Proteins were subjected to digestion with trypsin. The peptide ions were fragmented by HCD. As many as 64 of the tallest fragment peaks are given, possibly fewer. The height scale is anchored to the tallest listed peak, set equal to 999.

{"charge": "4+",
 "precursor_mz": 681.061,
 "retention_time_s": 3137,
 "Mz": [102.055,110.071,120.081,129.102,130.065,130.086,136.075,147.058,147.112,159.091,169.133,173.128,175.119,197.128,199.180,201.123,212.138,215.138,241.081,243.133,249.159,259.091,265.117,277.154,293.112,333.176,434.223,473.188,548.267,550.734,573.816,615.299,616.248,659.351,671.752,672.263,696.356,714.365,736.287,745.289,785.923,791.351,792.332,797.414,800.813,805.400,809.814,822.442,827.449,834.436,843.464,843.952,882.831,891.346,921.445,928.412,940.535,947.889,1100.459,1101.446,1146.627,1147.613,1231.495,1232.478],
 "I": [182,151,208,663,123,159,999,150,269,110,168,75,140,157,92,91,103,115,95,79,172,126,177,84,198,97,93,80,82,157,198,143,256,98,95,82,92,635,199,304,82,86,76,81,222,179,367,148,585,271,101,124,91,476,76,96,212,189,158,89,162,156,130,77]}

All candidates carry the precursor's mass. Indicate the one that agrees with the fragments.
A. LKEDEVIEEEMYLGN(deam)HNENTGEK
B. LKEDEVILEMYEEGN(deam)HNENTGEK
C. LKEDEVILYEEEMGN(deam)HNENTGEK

The answer is LKEDEVILYEEEMGN(deam)HNENTGEK, option C. Matches (b and y ions) = 12 for A, 14 for B and 18 for C.

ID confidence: 95%
Peak assignments: {"y(1)": 147.112, "y(3)": 333.176, "y(4)": 434.223, "y(5)": 548.267, "y(7)": 791.351, "y(8)": 928.412, "y(10)": 1100.459, "y(10)(2+)": 550.734, "y(11)": 1231.495, "y(11)(2+)": 616.248, "y(13)(2+)": 745.289, "y(14)(2+)": 809.814, "y(15)(2+)": 891.346, "y(16)(2+)": 947.889, "b(5)": 615.299, "b(6)": 714.365, "b(7)": 827.449, "b(8)": 940.535, "y(1)-18": 129.102, "y(1)-17": 130.086, "y(12)-17(2+)": 672.263, "y(13)-18(2+)": 736.287, "y(14)-18(2+)": 800.813, "y(15)-17(2+)": 882.831, "b(6)-18": 696.356, "internal EE-18": 241.081, "internal LY-28": 249.159, "internal EE": 259.091, "internal YE-28": 265.117, "internal LY": 277.154, "internal YE": 293.112, "internal EDEV": 473.188, "imm E": 102.055, "imm H": 110.071, "imm Y": 136.075}